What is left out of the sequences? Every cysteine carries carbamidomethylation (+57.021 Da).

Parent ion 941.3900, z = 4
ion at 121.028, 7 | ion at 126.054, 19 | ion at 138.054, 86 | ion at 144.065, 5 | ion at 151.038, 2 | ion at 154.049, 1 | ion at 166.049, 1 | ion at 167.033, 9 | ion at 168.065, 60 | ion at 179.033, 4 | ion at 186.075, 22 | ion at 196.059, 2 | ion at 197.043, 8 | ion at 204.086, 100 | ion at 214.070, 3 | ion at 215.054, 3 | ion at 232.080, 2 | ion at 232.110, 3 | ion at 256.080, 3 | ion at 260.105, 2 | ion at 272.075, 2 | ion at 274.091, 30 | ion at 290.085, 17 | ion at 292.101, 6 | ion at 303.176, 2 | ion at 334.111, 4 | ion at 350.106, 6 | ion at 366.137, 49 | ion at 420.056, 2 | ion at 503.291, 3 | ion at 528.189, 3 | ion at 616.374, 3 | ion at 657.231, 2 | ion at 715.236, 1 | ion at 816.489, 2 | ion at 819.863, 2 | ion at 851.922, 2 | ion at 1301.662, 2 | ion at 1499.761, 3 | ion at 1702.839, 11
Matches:
- CVYNFSILTVQR, glycosylated (about 2262 Da of glycan, composition uncertain), taking the precursor as the M+1 isotope peak | 90%
Neutral mass: 3761.531 Da
Identified fragments: 303.176 [y2] | 503.291 [y4] | 616.374 [y5] | 816.489 [y7] | 260.105 [b2] | 232.110 [a2] | 138.054 [HexNAc fragment oxonium] | 144.065 [HexNAc fragment oxonium] | 168.065 [HexNAc-2H2O oxonium] | 186.075 [HexNAc-H2O oxonium] | 204.086 [HexNAc oxonium] | 274.091 [NeuAc-H2O oxonium] | 290.085 [NeuGc-H2O oxonium] | 292.101 [NeuAc oxonium] | 366.137 [HexHexNAc oxonium] | 528.189 [Hex2HexNAc oxonium] | 657.231 [HexHexNAcNeuAc oxonium] | 851.922 [Y1 2+] | 1499.761 [Y0] | 1702.839 [Y1]

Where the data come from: Sample species: Equus caballus. 50 µg of each product digested by modified FASP (3K MWCO filter, DTT reduction, iodoacetamide alkylation) with trypsin or GluC for 16 h, C18 ZipTip desalting; LC-MS/MS on Q Exactive. Sample conditions: material: pregnant mare serum gonadotropin product; product: company A. Peptides were produced with trypsin as the protease. Analysis was carried out on Q Exactive.